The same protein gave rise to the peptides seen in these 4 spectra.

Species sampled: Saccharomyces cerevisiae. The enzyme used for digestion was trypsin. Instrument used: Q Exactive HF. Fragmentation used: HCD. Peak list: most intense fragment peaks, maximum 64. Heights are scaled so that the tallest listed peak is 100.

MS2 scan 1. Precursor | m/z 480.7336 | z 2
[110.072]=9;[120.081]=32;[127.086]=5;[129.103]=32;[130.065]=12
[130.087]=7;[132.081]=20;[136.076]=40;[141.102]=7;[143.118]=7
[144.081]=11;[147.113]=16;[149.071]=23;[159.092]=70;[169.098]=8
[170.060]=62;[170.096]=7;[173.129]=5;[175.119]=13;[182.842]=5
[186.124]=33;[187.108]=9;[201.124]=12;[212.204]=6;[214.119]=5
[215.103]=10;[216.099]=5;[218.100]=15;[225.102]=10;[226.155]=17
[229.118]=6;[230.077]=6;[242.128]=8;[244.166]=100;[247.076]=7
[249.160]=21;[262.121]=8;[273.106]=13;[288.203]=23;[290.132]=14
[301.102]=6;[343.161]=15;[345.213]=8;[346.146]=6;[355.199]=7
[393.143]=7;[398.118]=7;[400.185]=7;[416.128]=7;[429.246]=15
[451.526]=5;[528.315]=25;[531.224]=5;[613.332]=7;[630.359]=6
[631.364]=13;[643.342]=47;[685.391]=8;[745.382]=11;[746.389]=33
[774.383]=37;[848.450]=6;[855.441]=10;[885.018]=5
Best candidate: WMDVGQPK
Confidence: 0.99
Ion assignments: y1-H2O = 129.10 | y1-NH3 = 130.09 | y1 = 147.11 | Imm-W = 159.09 | y2-H2O = 226.16 | y2 = 244.17 | a2 = 290.13 | MDV internal = 346.15 | y3-NH3 = 355.20 | DVGQ internal = 400.19 | y4 = 429.25 | y5 = 528.32 | y6 = 643.34 | y7 = 774.38

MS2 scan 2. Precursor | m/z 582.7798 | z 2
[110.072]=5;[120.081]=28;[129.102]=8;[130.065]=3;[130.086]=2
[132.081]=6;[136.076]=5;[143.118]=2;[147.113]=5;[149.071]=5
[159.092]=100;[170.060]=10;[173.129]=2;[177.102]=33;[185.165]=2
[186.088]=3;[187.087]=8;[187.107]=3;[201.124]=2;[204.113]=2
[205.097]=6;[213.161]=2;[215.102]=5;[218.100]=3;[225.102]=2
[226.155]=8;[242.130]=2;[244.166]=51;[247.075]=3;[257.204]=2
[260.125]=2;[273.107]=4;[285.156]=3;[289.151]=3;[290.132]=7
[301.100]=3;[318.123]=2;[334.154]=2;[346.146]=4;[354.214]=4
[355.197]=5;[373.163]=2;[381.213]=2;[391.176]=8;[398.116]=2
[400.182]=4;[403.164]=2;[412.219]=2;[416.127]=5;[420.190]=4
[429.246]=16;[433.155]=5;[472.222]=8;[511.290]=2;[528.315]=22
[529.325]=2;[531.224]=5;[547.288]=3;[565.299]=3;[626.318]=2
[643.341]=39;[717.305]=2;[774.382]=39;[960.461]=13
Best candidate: GFWMDVGQPK
Confidence: 0.99
Ion assignments: Imm-F = 120.08 | y1-H2O = 129.10 | y1-NH3 = 130.09 | y1 = 147.11 | Imm-W = 159.09 | a2 = 177.10 | GQ internal = 186.09 | b2-H2O = 187.09 | DV-CO internal = 187.11 | b2 = 205.10 | DV internal = 215.10 | y2-H2O = 226.16 | y2 = 244.17 | MD internal = 247.08 | VGQ internal = 285.16 | FW internal = 334.15 | MDV internal = 346.15 | y3-H2O = 354.21 | y3-NH3 = 355.20 | b3-H2O = 373.16 | b3 = 391.18 | DVGQ internal = 400.18 | MDVG internal = 403.16 | y4-NH3 = 412.22 | y4 = 429.25 | WMD internal = 433.16 | y8-NH3²⁺ = 472.22 | y5-NH3 = 511.29 | y5 = 528.32 | y6-NH3 = 626.32 | y6 = 643.34 | y7 = 774.38 | y8 = 960.46

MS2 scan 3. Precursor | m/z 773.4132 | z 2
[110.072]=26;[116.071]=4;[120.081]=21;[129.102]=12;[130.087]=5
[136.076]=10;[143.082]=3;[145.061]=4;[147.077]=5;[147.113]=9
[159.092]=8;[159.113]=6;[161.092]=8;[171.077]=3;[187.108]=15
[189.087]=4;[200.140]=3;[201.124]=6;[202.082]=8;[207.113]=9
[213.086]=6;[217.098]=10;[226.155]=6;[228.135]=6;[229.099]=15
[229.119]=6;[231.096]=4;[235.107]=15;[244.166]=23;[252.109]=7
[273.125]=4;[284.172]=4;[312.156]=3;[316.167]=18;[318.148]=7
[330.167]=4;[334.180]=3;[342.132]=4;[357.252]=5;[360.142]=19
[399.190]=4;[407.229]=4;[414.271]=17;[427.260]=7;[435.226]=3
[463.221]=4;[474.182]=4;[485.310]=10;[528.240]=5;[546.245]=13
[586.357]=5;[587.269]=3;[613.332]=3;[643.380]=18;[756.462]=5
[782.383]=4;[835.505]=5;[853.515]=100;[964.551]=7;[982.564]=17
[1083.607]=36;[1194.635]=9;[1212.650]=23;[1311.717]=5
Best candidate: FSVETEPLGTAGPLK
Confidence: 0.95
Ion assignments: Imm-F = 120.08 | y1-H2O = 129.10 | y1-NH3 = 130.09 | y1 = 147.11 | SV-CO internal = 159.11 | SV internal = 187.11 | VE-CO internal = 201.12 | a2 = 207.11 | ET-H2O internal = 213.09 | b2-H2O = 217.10 | VE internal = 229.12 | ET internal = 231.10 | b2 = 235.11 | VET-H2O internal = 312.16 | b3-H2O = 316.17 | VET internal = 330.17 | b3 = 334.18 | ETE-H2O internal = 342.13 | y3 = 357.25 | ETE internal = 360.14 | y4 = 414.27 | y9²⁺ = 427.26 | a4 = 435.23 | b4 = 463.22 | y5 = 485.31 | y6 = 586.36 | y7 = 643.38 | y8 = 756.46 | y9-H2O = 835.51 | y9 = 853.52 | y10-H2O = 964.55 | y10 = 982.56 | y11 = 1083.61 | y12-H2O = 1194.64 | y12 = 1212.65 | y13 = 1311.72

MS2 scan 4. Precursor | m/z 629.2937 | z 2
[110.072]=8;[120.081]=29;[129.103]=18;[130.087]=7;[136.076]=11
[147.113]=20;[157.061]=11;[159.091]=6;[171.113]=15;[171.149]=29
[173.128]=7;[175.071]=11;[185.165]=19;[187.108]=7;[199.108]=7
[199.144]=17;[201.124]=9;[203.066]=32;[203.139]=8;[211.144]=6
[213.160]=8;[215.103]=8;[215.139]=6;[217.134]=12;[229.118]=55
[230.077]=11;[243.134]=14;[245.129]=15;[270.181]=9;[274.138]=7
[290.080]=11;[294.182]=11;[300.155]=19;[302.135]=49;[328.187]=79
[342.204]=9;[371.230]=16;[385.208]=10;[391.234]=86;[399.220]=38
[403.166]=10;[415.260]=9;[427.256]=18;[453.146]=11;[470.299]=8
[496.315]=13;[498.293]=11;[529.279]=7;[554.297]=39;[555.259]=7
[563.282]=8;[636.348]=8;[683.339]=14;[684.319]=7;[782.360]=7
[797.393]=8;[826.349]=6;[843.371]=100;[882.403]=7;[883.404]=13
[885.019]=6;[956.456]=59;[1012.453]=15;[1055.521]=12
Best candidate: SDVIC(+57.02)EYPFK
Confidence: 0.99
Ion assignments: Imm-F = 120.08 | y1-H2O = 129.10 | y1-NH3 = 130.09 | Imm-Y = 136.08 | y1 = 147.11 | a2 = 175.07 | VI-CO internal = 185.17 | DV-CO internal = 187.11 | b2 = 203.07 | VI internal = 213.16 | DV internal = 215.10 | PF-CO internal = 217.13 | PF internal = 245.13 | a3 = 274.14 | C(+57.02)E internal = 290.08 | y2 = 294.18 | b3 = 302.14 | DVI internal = 328.19 | y3 = 391.23 | IC(+57.02)E internal = 403.17 | C(+57.02)EY internal = 453.15 | y4 = 554.30 | y5 = 683.34 | y6-NH3 = 826.35 | y6 = 843.37 | y7 = 956.46 | y8 = 1055.52

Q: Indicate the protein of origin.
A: Mannose-1-phosphate guanyltransferase (PSA1, P41940).

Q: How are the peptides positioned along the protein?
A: FSVETEPLGTAGPLK (77-91), SDVICEYPFK (109-118), GFWMDVGQPK (215-224), WMDVGQPK (217-224).

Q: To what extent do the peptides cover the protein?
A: Coverage: 35 of 361 residues, 10%.